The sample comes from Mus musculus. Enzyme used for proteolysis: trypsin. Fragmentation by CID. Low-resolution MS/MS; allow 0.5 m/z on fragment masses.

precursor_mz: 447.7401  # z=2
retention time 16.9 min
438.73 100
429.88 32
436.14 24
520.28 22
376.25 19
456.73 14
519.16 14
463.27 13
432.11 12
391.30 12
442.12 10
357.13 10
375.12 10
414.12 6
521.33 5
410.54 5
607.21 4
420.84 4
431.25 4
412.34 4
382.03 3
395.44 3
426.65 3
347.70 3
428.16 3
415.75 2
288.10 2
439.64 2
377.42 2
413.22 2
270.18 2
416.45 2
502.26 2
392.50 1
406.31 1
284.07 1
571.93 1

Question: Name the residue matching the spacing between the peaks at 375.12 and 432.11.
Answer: Spacing 56.99 -> glycine (G), residue mass 57.02.

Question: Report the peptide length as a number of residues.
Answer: Residues: 7.

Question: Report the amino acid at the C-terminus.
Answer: Lysine, symbol K.

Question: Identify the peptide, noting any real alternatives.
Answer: (ac)-ASSSGSK(tmt) - 99%

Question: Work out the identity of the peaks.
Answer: 288.10: b3, 347.70: y5++, 357.13: b4-H2O, 375.12: b4, 376.25: y1, 377.42: y1 13C, 391.30: y6++, 414.12: b5-H2O, 432.11: b5, 438.73: precursor-H2O++, 463.27: y2, 519.16: b6, 520.28: y3, 521.33: y3 13C